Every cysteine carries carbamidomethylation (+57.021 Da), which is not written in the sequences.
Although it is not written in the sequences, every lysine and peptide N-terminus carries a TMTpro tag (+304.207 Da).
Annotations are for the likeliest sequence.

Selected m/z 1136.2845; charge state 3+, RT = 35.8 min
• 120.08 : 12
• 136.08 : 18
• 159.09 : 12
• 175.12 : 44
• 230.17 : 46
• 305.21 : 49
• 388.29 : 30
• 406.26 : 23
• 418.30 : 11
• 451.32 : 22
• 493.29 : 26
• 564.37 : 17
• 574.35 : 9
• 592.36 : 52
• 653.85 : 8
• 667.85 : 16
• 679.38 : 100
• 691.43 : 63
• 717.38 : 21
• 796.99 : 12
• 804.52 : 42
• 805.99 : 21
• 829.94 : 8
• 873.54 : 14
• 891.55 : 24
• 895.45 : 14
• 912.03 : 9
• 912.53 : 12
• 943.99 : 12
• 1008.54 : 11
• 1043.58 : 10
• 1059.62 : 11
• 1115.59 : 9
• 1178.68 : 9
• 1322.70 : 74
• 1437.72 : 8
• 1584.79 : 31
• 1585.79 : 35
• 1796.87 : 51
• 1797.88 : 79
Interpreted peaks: imm(F) at 120.08 | imm(Y) at 136.08 | imm(W) at 159.09 | y1 at 175.12 | intact tag at 305.21 | b1 at 406.26 | b2 at 493.29 | a3 at 564.37 | b3-H2O at 574.35 | b3 at 592.36 | y5 at 679.38 | b4 at 691.43 | b9-H2O^2 at 796.99 | b5 at 804.52 | b9^2 at 805.99 | b6-H2O at 873.54 | b6 at 891.55 | y7 at 895.45 | b11^2 at 912.03 | b11^2 13C at 912.53 | y8 at 1008.54 | b7-H2O at 1059.62 | b8 at 1178.68 | y12 at 1322.70 | y13 at 1437.72 | y14 at 1584.79 | y14 13C at 1585.79 | y16 at 1796.87 | y16 13C at 1797.88
Putative peptide: TSVVLSWTKPDFDGGSIITDYLVER, 0.99
Formula: C143[13C]14H246N32[15N]4O47
Calculated mass: 3405.8317 Da
Matched intensity: 82%
Bonds covered: 15 of 24
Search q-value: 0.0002
Protein: Titin (Ttn, A2ASS6)
Protein's organism: Mus musculus
Measured neutral mass: 3405.832 Da
Order taken from the database: W7-T8, P10-D11, G14-I17, T19-D20, Y21-E24

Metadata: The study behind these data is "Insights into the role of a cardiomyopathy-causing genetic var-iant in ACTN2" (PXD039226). Sample origin: Mus musculus. The peptides result from digestion with trypsin. The instrument was Q Exactive HF.